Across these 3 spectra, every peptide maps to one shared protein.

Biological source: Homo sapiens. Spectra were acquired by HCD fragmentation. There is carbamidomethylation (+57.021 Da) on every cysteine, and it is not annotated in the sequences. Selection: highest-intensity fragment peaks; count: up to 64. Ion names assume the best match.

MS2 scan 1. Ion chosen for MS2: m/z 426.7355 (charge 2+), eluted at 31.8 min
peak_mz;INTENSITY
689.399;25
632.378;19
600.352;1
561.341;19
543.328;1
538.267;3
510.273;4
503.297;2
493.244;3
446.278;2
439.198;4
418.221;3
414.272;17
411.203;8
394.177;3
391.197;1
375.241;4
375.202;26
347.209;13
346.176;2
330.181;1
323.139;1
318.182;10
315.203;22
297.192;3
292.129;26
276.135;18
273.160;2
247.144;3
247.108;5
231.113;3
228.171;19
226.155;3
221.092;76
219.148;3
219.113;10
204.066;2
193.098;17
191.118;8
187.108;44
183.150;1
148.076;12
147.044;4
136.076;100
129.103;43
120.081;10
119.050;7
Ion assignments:
imm F 120.081
imm Y 136.076
y2 187.108
internal AF-CO 191.118
a2 193.098
internal AF 219.113
internal FV-CO 219.148
b2 221.092
internal KP 226.155
internal VK 228.171
internal FV 247.144
internal GAF 276.135
b3 292.129
y3-H2O 297.192
y3 315.203
internal AFV 318.182
internal GAFV 375.202
internal FVK 375.241
a4 411.203
y4 414.272
precursor-NH3++ 418.221
b4 439.198
internal AFVK 446.278
a5 510.273
b5 538.267
y5 561.341
y6 632.378
y7 689.399
Candidate peptides:
  YGAFVKPA - 99%

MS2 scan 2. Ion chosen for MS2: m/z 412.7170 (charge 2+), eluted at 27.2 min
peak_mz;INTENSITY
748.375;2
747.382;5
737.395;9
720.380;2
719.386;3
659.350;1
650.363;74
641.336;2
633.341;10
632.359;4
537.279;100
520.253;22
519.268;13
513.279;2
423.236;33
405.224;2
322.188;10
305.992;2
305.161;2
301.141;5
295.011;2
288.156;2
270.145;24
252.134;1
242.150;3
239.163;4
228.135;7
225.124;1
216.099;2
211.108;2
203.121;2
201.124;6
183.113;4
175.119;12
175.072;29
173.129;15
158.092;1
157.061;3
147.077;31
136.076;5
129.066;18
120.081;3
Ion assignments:
imm F 120.081
a2 147.077
b2-H2O 157.061
y1-NH3 158.092
internal SL-CO 173.129
b2 175.072
y1 175.119
internal SL-H2O 183.113
internal SL 201.124
internal NT 216.099
internal LN 228.135
b3-H2O 270.145
b3 288.156
y2-NH3 305.161
y2 322.188
y3-H2O 405.224
y3 423.236
y4-H2O 519.268
y4-NH3 520.253
y4 537.279
y5-H2O 632.359
y5-NH3 633.341
y5 650.363
y6-H2O 719.386
y6 737.395
Candidate peptides:
  SSLNTFR - 99%

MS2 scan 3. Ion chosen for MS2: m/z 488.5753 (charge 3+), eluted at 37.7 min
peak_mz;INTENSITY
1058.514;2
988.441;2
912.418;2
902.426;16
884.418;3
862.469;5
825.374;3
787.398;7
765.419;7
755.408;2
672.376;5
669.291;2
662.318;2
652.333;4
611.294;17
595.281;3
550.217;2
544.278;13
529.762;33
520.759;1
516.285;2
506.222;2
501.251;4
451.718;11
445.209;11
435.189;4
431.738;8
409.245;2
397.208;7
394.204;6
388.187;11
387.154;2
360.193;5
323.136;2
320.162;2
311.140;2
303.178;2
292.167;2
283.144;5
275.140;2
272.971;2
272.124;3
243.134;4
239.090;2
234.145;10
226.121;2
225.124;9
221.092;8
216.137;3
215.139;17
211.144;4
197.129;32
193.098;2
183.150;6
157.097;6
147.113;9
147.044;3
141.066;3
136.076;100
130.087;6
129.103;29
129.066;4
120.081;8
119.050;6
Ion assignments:
imm F 120.081
y1-H2O 129.103
y1-NH3 130.087
imm Y 136.076
y1 147.113
internal GV 157.097
internal YG-CO 193.098
a2 215.139
y2-H2O 216.137
internal YG 221.092
b2-H2O 225.124
y2 234.145
b2 243.134
internal GVD 272.124
internal FY-CO 283.144
internal FY 311.140
internal YGV 320.162
internal GVDD 387.154
b3-H2O 388.187
y6++ 394.204
y3 397.208
internal YGVD 435.189
b4-H2O 445.209
y7++ 451.718
y8++ 501.251
internal DDKF 506.222
y9-H2O++ 520.759
y9++ 529.762
y4 544.278
y10++ 611.294
y5 672.376
y6 787.398
y7-H2O 884.418
y7 902.426
y9 1058.514
Candidate peptides:
  ELYGVDDKFYSK - 99%

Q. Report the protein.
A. Tubulin-folding cofactor B (TBCB, Q99426).

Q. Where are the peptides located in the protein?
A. SSLNTFR (17-23), ELYGVDDKFYSK (55-66), YGAFVKPA (220-227).

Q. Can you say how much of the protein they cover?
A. They cover 27 of 244 residues (11%).